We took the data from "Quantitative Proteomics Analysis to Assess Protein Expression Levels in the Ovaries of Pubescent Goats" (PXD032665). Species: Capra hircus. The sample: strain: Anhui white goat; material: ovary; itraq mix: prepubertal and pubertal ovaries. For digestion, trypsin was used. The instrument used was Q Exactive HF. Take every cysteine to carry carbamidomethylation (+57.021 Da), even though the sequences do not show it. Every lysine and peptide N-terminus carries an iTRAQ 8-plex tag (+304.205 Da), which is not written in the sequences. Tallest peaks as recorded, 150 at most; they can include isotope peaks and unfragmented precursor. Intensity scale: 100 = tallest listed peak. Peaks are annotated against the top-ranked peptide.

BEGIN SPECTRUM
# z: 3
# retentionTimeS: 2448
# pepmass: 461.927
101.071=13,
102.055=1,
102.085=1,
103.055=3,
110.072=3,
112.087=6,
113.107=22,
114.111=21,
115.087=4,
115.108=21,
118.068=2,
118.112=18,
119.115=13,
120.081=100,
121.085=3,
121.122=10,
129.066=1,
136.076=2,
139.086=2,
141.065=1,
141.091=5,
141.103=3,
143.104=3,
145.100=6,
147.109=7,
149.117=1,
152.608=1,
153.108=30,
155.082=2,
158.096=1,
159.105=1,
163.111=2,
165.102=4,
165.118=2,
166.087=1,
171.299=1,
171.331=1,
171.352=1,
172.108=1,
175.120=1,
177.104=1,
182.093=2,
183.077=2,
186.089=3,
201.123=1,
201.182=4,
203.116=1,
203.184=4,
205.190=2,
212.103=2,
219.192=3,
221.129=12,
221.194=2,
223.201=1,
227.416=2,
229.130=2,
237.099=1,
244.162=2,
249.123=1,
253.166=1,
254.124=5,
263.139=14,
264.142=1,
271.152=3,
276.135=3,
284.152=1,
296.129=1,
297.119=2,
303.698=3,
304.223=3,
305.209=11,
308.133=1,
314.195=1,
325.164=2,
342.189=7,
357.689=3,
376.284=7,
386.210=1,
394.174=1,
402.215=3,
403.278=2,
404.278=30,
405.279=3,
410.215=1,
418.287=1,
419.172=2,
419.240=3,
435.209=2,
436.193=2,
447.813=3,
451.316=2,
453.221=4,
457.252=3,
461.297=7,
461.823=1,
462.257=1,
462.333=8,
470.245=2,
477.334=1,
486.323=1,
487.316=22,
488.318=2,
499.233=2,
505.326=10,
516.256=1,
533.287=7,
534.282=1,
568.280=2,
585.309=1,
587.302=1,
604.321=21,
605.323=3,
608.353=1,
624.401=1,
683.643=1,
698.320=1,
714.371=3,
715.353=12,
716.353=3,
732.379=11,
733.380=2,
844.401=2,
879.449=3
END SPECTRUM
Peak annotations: 166.09 y1, 263.14 y2, 419.24 y3, 533.29 y4, 604.32 y5, 732.38 y6, 879.45 y7, 404.28 b1, 505.33 b2, 402.22 y3-NH3, 516.26 y4-NH3, 587.30 y5-NH3, 715.35 y6-NH3, 487.32 b2-H2O, 376.28 a1, 477.33 a2, 624.40 a3, 342.19 ANR internal, 470.25 QANR internal, 101.07 immonium Q, 112.09 immonium R-NH3, 113.11 reporter, 114.11 reporter, 115.11 reporter, 118.11 reporter, 119.12 reporter, 121.12 reporter, 264.14 y2 iso1, 405.28 b1 iso1, 488.32 b2-H2O iso1, 605.32 y5 iso1, 716.35 y6-NH3 iso1, 733.38 y6 iso1
Proposed peptide: VTFQANRPF, confident, 99%
Mods: only the fixed ones
Theoretical neutral mass: 1382.7613 Da
Intensity explained: 47%
Protein: Antithrombin-III (SERPINC1, A0A452E4U5)
Protein positions: 433-441
Measured neutral mass: 1382.759 Da